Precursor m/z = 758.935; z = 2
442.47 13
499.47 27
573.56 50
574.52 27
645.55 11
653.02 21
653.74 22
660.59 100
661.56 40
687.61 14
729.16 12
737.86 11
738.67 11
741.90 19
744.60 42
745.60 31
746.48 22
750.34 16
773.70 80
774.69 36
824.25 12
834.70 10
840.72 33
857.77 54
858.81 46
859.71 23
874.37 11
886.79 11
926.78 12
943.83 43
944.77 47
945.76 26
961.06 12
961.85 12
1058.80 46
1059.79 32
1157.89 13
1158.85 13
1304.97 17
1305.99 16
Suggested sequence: LVFVDGILSPELSK
Assignment confidence: 0.99
Runners-up: none
PTMs: none; Formula: C71H117N15O21; Explained intensity: 68%; Bonds covered: 8 of 13; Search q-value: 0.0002; Neutral mass: 1515.855 Da; Order taken from the database: L1-V2, P10-K14
Fragment assignments: 442.47 (b4-NH3), 573.56 (y5), 574.52 (b5), 653.02 (y12 2+), 660.59 (y6), 661.56 (y6 isotope), 744.60 (b7), 750.34 (parent-H2O 2+), 773.70 (y7), 774.69 (y7 isotope), 857.77 (b8), 886.79 (y8), 926.78 (b9-H2O or y9-NH3), 943.83 (y9), 944.77 (b9), 945.76 (b9 isotope), 1058.80 (y10), 1059.79 (y10 isotope), 1157.89 (y11), 1304.97 (y12), 1305.99 (y12 isotope)

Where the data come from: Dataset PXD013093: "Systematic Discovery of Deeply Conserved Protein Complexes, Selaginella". The origin of the sample is Selaginella moellendorffii. The sample: run type: fraction series; material: green tissue; extract: native protein extract, size exclusion chromatography; fraction: SEC fraction 23. The digesting enzyme was trypsin. The instrument was Orbitrap Fusion Lumos. Fragment tolerance: 0.5 m/z.